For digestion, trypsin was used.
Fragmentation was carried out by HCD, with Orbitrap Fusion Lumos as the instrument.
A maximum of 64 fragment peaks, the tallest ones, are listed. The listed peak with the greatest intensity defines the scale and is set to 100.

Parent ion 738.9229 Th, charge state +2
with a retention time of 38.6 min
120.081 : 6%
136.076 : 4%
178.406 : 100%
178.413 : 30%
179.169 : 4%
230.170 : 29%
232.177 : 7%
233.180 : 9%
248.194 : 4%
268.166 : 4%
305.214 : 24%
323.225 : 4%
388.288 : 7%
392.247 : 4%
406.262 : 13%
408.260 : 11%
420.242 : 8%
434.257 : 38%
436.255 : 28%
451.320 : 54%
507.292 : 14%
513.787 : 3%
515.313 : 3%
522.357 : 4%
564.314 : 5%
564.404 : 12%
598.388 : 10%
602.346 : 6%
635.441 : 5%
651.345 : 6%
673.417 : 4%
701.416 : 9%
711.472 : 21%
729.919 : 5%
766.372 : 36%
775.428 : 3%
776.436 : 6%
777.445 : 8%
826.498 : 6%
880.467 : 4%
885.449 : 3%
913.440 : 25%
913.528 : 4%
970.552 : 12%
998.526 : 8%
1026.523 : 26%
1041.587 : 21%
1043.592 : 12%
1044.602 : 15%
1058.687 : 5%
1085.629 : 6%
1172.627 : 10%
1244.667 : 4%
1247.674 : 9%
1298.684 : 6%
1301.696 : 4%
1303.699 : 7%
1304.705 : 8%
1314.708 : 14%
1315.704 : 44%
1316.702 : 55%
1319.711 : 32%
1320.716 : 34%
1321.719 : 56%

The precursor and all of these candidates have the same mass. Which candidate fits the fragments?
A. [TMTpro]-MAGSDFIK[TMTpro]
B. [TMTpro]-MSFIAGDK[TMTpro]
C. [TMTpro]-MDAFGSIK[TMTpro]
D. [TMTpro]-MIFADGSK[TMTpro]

Choose A, [TMTpro]-MAGSDFIK[TMTpro]. For the b and y ions, the match counts are 14 for A, 4 for B, 6 for C and 4 for D.

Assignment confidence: 99%
Fragment annotation: y1 451.320, y2 564.404, y3 711.472, y4 826.498, y5 913.528, y6 970.552, y7 1041.587, b1 436.255, b2 507.292, b3 564.314, b4 651.345, b5 766.372, b6 913.440, b7 1026.523, a1 408.260, a6 885.449, a7 998.526, precursor-H2O(2+) 729.919, imm. F 120.081, intact tag 305.214